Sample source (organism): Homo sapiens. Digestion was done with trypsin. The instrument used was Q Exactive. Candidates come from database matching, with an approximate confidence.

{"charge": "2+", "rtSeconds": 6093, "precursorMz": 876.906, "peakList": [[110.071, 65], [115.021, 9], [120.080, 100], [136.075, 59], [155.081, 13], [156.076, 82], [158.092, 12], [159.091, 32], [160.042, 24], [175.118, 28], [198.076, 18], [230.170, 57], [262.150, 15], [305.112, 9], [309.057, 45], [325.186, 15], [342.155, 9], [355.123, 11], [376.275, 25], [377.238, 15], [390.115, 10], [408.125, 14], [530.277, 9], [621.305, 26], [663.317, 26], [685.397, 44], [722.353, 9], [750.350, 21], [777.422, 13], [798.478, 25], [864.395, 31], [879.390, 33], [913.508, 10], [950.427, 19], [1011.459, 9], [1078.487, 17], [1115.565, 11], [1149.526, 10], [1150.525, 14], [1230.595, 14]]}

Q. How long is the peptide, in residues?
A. 12 residues long.

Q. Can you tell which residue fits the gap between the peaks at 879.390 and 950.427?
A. They sit 71.037 apart, and that matches alanine (A) (residue mass 71.037).

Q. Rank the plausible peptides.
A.
#1 [+229.1629]-FEDEEAQAVYWH (confident)

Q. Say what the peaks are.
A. {"y(1)": 156.076, "y(2)": 342.155, "b(1)": 377.238, "b(3)": 621.305, "b(4)": 750.350, "b(5)": 879.390, "b(6)": 950.427, "b(7)": 1078.487, "b(8)": 1149.526, "a(4)": 722.353, "imm. H": 110.071, "imm. F": 120.080, "imm. Y": 136.075, "imm. W": 159.091, "intact tag": 230.170, "b(8) M+1": 1150.525}